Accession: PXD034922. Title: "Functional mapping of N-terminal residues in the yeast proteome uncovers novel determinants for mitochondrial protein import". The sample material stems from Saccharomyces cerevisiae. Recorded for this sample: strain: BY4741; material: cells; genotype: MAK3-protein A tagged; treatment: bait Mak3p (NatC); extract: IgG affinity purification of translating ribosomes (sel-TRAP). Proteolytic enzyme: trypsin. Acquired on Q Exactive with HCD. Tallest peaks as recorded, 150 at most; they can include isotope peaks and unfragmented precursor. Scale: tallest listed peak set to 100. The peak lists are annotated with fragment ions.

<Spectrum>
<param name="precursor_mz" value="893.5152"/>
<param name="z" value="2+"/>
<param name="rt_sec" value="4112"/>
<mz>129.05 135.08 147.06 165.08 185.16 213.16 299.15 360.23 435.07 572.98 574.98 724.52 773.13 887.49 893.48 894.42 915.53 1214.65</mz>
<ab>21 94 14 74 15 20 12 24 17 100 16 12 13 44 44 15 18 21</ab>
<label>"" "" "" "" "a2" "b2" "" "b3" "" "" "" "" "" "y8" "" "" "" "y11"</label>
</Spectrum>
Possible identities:
1. VLFVLNNVTLANLNNK 90%
PTMs: none
Chemical formula: C81H136N22O23
Calculated monoisotopic mass: 1785.0149 Da
Cleavages seen: 4 of 15
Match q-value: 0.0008
Protein's organism: Saccharomyces cerevisiae
Observed mass: 1785.016 Da
Residues whose order the peaks leave open: V1-L2, V4-L5, N6-V8, T9-K16